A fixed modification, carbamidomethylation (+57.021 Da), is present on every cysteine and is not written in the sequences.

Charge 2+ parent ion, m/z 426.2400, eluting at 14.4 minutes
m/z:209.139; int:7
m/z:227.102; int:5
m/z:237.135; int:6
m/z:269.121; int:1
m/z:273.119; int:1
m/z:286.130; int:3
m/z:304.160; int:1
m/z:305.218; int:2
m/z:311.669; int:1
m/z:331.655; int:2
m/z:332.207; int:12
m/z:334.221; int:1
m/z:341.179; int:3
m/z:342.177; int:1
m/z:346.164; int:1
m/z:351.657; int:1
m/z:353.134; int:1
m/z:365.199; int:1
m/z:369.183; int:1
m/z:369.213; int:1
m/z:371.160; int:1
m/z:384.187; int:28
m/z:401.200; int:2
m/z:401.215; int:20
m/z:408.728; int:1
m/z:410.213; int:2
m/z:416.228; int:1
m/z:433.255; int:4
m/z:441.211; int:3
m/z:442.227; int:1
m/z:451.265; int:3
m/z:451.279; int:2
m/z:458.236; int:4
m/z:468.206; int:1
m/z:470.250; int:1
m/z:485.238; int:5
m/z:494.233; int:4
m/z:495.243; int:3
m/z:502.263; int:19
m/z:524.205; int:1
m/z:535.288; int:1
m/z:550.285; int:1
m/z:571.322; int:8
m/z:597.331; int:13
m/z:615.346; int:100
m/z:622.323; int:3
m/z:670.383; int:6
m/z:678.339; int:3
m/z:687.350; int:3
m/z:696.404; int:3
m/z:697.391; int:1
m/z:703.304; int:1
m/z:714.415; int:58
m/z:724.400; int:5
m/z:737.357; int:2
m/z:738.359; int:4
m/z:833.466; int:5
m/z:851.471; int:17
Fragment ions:
* 304.16 = y2
* 401.22 = y3
* 502.26 = y4
* 615.35 = y5
* 714.42 = y6
* 237.14 = b2
* 451.27 = b4
* 384.19 = y3-NH3
* 485.24 = y4-NH3
* 597.33 = y5-H2O
* 696.40 = y6-H2O
* 697.39 = y6-NH3
* 332.21 = b3-H2O
* 433.26 = b4-H2O
* 209.14 = a2
* 851.47 = precursor
* 227.10 = int PE
Ranking:
1. HVLTPER (confidence 99%)
PTMs: none; Molecular formula: C37H62N12O11; Precursor error: -0.8 ppm; Intensity explained: 77%; Source protein: Queuine tRNA-ribosyltransferase (tgt, Q9A7Y1); Position in protein: 123-129; Residues the ladder does not order: E6-R7

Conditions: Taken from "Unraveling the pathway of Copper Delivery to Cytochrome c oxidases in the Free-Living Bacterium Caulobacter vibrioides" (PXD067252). The sample comes from Caulobacter vibrioides NA1000. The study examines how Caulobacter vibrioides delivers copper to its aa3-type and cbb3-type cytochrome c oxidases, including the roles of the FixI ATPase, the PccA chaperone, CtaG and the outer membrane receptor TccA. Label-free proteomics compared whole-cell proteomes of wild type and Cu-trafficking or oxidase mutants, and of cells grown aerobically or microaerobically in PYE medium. Conditions of this sample: strain: NA1000; material: whole cells. The proteins underwent trypsin digestion. The instrument used was timsTOF Pro.